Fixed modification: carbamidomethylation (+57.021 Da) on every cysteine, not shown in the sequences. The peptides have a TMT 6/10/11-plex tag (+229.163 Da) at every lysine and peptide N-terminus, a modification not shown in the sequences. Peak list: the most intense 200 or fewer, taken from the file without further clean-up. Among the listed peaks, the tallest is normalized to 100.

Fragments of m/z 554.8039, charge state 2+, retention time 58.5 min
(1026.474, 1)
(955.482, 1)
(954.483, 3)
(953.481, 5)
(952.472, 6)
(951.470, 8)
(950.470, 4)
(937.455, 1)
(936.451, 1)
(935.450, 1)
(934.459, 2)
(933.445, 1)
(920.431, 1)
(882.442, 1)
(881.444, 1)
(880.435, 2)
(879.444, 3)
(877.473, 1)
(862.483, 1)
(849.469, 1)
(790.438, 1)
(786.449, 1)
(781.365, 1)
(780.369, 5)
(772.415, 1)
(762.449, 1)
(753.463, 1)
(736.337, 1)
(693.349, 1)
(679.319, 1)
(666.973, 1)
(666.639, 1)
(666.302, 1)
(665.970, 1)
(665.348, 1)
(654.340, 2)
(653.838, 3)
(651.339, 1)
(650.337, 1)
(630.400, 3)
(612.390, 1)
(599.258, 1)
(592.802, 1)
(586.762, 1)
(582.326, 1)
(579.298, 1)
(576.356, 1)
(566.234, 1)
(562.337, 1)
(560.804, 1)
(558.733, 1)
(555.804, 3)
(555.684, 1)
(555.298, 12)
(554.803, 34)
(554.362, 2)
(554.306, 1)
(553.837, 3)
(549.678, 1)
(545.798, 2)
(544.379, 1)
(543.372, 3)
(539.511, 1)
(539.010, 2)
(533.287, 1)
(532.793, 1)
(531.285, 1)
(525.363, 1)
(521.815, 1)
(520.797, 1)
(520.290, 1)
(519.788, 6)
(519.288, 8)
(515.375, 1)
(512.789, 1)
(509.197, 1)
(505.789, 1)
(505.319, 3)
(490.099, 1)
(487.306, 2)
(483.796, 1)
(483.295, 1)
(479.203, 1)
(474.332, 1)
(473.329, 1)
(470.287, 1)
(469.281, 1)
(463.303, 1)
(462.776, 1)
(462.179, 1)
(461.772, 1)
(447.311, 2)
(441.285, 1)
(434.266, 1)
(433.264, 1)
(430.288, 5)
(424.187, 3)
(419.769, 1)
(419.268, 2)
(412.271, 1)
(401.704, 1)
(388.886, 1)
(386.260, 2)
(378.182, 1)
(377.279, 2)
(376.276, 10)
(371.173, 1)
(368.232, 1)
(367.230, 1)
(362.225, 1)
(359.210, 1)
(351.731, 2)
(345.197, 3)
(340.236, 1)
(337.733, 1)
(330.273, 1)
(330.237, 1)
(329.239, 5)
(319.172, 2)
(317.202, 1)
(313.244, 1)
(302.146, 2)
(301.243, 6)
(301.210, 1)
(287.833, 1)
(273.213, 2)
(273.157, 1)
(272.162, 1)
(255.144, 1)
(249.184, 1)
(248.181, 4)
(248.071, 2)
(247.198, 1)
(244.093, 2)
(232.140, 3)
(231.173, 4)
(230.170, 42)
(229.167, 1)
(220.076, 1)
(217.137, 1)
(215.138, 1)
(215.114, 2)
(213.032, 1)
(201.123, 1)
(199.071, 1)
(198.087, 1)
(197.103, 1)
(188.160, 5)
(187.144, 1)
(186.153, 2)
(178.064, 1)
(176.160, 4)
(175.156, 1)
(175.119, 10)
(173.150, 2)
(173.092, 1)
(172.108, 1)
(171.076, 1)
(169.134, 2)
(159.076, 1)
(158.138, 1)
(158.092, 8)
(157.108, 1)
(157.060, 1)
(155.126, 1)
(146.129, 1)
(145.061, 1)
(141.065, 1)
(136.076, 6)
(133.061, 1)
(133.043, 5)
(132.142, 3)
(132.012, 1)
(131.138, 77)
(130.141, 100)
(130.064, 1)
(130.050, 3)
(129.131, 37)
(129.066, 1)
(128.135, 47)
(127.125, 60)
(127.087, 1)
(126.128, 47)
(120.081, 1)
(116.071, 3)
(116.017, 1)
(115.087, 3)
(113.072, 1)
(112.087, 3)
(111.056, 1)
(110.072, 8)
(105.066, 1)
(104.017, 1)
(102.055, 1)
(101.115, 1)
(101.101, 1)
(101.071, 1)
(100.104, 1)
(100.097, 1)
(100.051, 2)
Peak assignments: y1 +R = 175.12, y2 +G = 232.14, y3 +S = 319.17, y4 +C = 479.20, y5 +S = 566.23, y6 +I = 679.32, y7 +T = 780.37, b1 +V = 329.24, b2 +T = 430.29, b3 +I = 543.37, b4 +S = 630.40, b5 +C = 790.44, b6 +S = 877.47, y1-18 = 157.11, y1-17 = 158.09, y2-17 = 215.11, y3-17 = 302.15, y4-17 = 462.18, b2-18 = 412.27, b3-18 = 525.36, b4-18 = 612.39, b5-18 = 772.42, a1 = 301.24, a3 = 515.38, a6 = 849.47, p-18^2 = 545.80, p^2 = 554.80, imm. R-17 = 112.09, imm. C(cam) = 133.04, intact tag = 230.17, reporter ion = 126.13, reporter ion = 127.13, reporter ion = 128.14, reporter ion = 129.13, reporter ion = 130.14, reporter ion = 131.14, reporter ion 13C = 132.14, intact tag 13C = 231.17, b3 13C = 544.38
Rank 1: VTISCSGR
Est. probability: 99%
PTMs: only the fixed ones | Matched intensity: 68% | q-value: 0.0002 | Residues the ladder does not order: none

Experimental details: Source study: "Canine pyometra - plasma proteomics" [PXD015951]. The sample was sourced from Canis lupus familiaris. Sample details: material: blood plasma. The peptides come from proteins digested with trypsin. Data were collected on Q Exactive Plus.